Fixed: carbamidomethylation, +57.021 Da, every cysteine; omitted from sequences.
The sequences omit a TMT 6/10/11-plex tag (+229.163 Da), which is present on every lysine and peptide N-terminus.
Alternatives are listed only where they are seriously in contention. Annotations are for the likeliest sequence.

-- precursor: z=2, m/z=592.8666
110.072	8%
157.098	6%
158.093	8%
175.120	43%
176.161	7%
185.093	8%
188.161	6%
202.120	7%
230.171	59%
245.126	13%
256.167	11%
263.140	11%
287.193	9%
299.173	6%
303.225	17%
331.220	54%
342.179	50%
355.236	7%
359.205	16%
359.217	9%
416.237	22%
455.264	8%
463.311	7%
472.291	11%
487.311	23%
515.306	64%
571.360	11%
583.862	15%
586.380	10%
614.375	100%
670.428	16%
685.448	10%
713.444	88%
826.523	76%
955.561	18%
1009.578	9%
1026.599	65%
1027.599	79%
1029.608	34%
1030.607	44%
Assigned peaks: 175.120 = y1 +R, 359.205 = y3 +PS, 472.291 = y4 +L, 571.360 = y5 +V, 670.428 = y6 +V, 359.217 = b1 +E, 416.237 = b2 +G, 515.306 = b3 +V, 614.375 = b4 +V, 713.444 = b5 +V, 826.523 = b6 +L, 158.093 = y1-17, 245.126 = y2-17, 342.179 = y3-17, 455.264 = y4-17, 331.220 = a1, 487.311 = a3, 586.380 = a4, 685.448 = a5, 583.862 = parent-18^2, 157.098 = internal-GV, 185.093 = internal-PS, 256.167 = internal-GVV, 355.236 = internal-GVVV, 230.171 = intact tag
Shortlist:
- EGVVVLPSR | 99%
Elemental formula: C50[13C]4H94N13[15N]O15
Measured neutral mass: 1183.719 Da

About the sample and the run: Species: Desulfitobacterium hafniense DCB-2. Conditions of this sample: strain: DCB-2; material: cells; extract: OFF-Gel peptide fraction; fraction: 05. Digest: trypsin. Spectra from Orbitrap Fusion Lumos, fragmentation method HCD.